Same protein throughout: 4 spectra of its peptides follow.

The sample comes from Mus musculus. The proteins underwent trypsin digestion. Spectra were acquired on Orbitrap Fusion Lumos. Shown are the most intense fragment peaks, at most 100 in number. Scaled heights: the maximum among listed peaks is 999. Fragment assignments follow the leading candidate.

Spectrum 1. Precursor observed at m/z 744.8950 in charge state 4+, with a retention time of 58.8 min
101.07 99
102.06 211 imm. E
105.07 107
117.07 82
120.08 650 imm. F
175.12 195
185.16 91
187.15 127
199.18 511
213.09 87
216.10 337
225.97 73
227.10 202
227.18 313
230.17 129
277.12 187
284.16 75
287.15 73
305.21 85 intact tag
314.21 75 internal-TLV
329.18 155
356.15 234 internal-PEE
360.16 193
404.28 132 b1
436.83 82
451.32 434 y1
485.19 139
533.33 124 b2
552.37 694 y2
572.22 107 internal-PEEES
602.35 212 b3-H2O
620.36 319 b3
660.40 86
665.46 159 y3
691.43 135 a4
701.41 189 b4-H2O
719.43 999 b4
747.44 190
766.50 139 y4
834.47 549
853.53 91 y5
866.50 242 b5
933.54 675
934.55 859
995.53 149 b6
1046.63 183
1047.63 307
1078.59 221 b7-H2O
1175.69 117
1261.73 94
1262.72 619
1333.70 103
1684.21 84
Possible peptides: {"[+304.2071]-VESVFETLVEDSPEEESTLTK[+304.2071]": 0.99}

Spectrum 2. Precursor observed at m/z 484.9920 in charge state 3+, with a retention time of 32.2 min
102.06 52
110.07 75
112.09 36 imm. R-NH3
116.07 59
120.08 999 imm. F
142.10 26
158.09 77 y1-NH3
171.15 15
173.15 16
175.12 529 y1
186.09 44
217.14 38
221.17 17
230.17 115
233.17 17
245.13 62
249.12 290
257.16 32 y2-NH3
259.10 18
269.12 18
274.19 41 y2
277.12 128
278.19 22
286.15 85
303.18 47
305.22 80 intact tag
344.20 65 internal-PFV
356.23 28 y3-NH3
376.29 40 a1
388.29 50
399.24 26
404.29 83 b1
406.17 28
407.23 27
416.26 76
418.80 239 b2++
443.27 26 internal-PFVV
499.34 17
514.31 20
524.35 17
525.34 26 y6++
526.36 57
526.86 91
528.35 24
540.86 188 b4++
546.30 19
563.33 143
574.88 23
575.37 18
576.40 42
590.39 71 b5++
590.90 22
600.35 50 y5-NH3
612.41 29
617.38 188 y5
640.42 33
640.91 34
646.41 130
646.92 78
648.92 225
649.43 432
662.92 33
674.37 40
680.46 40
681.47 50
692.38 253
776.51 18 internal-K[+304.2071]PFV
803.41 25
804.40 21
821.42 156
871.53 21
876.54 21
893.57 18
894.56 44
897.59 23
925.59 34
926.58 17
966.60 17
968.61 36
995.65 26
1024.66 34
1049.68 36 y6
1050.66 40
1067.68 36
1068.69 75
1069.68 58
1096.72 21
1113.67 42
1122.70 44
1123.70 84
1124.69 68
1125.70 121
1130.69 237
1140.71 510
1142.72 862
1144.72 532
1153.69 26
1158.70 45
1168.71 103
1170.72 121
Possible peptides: {"[+304.2071]-VK[+304.2071]PFVVR": 0.99}

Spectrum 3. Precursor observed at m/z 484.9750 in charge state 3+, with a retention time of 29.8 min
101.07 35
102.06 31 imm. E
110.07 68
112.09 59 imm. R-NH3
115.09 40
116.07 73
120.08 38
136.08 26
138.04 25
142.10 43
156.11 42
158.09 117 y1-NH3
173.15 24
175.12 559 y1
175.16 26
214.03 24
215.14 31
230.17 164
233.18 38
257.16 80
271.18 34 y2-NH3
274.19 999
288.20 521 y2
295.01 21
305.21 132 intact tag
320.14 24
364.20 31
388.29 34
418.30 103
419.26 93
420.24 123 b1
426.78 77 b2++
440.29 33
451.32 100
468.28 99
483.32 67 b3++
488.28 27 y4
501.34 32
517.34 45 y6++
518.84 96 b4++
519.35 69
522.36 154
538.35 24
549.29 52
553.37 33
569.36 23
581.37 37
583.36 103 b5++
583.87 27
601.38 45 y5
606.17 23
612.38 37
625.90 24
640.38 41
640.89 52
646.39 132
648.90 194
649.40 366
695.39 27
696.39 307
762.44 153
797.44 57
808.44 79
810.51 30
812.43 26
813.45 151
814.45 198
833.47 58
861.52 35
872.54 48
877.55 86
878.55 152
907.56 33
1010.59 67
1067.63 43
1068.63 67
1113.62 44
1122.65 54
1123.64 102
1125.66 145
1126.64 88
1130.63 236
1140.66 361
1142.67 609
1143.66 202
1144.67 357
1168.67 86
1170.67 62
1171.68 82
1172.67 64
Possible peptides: {"[+304.2071]-DK[+304.2071]LAELR": 0.99}

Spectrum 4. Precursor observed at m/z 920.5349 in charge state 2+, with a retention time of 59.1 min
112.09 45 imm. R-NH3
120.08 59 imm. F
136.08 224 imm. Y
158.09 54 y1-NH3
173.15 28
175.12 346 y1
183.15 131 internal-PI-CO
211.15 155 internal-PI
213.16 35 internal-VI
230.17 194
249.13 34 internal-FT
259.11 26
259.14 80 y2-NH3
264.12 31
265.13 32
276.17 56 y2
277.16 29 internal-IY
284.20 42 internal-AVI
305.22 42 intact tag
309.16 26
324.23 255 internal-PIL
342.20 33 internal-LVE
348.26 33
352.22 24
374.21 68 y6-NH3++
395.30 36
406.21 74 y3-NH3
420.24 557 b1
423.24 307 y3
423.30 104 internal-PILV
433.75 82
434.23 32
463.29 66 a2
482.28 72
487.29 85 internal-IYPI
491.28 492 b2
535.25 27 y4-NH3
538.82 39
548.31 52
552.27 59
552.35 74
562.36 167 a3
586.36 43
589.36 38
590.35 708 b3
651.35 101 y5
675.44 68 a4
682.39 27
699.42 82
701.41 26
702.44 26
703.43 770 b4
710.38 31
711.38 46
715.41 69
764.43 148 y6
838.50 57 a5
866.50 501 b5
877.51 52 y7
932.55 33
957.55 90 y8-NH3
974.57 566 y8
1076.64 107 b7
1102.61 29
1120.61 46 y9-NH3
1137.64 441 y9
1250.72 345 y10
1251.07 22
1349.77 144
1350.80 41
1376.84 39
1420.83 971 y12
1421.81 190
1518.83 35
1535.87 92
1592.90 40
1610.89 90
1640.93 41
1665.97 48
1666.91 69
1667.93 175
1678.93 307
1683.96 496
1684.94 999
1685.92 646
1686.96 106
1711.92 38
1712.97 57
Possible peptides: {"[+304.2071]-DAVIYPILVEFTR": 0.99}

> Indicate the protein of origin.
Hypoxia up-regulated protein 1 (Hyou1, Q9JKR6).

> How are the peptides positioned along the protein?
VKPFVVR (432-438), DAVIYPILVEFTR (439-451), VESVFETLVEDSPEEESTLTK (556-576), DKLAELR (796-802).

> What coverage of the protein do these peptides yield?
Out of 999 residues, 48; that is 5%.